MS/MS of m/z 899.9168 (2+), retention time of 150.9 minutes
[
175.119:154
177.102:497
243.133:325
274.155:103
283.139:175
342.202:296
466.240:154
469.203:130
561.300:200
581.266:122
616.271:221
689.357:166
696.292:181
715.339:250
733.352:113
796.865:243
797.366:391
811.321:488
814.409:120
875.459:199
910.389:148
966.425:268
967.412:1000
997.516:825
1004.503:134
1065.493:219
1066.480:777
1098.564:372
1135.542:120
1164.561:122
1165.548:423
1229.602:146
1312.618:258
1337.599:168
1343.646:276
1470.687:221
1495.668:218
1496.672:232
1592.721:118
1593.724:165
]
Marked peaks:
m/z 175.12: y1
m/z 466.24: y3
m/z 469.20: b6-H2O
m/z 581.27: y4
m/z 616.27: b7-H2O
m/z 696.29: y5
m/z 715.34: b8-H2O
m/z 733.35: b8
m/z 811.32: y6
m/z 814.41: b9-H2O
m/z 910.39: y7
m/z 967.41: y8
m/z 1066.48: y9
m/z 1165.55: y10
m/z 1312.62: y11
m/z 1470.69: y13
Ranking:
1. GDGVGTFVVGVN(+0.98)DDQYR | very high, 99%
PTMs: deamidation on N12
Molecular formula: C77H115N21O29
Calculated monoisotopic mass: 1797.8170 Da
Explained intensity: 44%
Bond coverage: 11 of 16
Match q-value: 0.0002
Residues whose order the peaks leave open: G1-V4, G5-T6, Q15-Y16

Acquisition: Recorded for this sample: organism: Synechococcus; treatment: uninfected. For digestion, trypsin was used. Instrument: Q Exactive; fragmentation: HCD.